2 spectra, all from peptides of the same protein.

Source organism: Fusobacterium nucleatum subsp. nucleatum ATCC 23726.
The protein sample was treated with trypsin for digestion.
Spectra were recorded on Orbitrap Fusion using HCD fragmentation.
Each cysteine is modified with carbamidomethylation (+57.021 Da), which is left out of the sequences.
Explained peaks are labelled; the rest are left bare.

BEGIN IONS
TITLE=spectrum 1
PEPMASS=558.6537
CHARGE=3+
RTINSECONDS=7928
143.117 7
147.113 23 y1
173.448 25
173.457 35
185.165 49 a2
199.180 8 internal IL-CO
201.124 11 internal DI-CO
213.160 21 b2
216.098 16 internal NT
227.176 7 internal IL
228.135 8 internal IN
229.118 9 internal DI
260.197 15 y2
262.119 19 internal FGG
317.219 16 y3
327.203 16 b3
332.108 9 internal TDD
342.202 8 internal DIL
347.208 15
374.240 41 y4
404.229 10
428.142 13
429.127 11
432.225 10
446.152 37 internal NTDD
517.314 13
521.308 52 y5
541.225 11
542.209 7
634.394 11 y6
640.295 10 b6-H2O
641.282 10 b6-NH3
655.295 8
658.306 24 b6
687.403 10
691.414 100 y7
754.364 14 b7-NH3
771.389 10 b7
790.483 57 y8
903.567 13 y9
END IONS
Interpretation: VINTDDILVGIFGGLK, secure

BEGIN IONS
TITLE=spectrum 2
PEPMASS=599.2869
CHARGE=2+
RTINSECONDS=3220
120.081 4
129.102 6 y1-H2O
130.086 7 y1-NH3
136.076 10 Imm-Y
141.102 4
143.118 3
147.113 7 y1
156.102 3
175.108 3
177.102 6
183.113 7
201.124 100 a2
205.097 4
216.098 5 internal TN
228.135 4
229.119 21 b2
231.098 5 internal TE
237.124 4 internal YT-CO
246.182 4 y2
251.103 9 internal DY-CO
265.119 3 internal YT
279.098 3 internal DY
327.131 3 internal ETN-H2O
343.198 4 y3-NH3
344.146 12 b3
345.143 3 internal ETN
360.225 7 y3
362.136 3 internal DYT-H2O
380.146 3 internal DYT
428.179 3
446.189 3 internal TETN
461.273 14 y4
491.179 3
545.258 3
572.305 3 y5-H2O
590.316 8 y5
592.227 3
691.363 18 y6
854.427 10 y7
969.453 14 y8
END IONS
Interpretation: DLDYTETNVK, secure

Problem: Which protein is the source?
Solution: DUF5105 domain-containing protein (HMPREF0397_0337, D5RAV2).

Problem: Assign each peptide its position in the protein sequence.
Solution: DLDYTETNVK (126-135), VINTDDILVGIFGGLK (147-162).

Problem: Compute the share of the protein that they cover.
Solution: 26 out of 170 residues (15%).